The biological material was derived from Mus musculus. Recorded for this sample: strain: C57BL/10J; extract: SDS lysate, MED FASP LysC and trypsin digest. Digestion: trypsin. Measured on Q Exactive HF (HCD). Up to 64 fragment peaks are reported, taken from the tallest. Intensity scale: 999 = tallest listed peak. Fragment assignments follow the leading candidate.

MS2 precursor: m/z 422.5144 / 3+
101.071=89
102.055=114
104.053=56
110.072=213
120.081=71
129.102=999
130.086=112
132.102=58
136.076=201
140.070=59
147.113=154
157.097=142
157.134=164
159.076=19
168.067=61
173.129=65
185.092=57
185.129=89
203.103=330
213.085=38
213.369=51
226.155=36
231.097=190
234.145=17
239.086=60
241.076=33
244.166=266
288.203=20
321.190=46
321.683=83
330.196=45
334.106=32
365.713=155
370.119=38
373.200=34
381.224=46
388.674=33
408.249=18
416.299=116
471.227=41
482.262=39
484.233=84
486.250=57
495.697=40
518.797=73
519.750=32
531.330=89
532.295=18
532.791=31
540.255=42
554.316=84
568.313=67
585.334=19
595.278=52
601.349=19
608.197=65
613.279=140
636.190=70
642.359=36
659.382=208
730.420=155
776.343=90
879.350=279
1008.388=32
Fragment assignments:
147.113 y1
244.166 y2
381.224 y3
484.233 y4
613.279 y5
776.343 y6
388.674 y6^2+
879.350 y7
1008.388 y8
157.097 b2
130.086 y1-NH3
226.155 y2-H2O
495.697 y8-H2O^2+
129.102 a2
203.103 int(TE-CO)
213.085 int(TE-H2O)
231.097 int(TE)
241.076 int(CH)
334.106 int(TEC)
370.119 int(ECH)
102.055 immonium E
110.072 immonium H
136.076 immonium Y
Putative IDs:
1. GVTECYECHPK (99%)
Modified residues: none
Molecular formula: C53H80N14O18S2
Mass error: -0.2 ppm
Share of listed intensity explained: 58%
Bonds covered: 9 of 10
Source protein: SUMO-activating enzyme subunit 2 (Uba2, Q9Z1F9)
Protein positions: 154-164
Species: Mus musculus
Neutral mass: 1264.521 Da
Order not fixed by the main ion series: G1-V2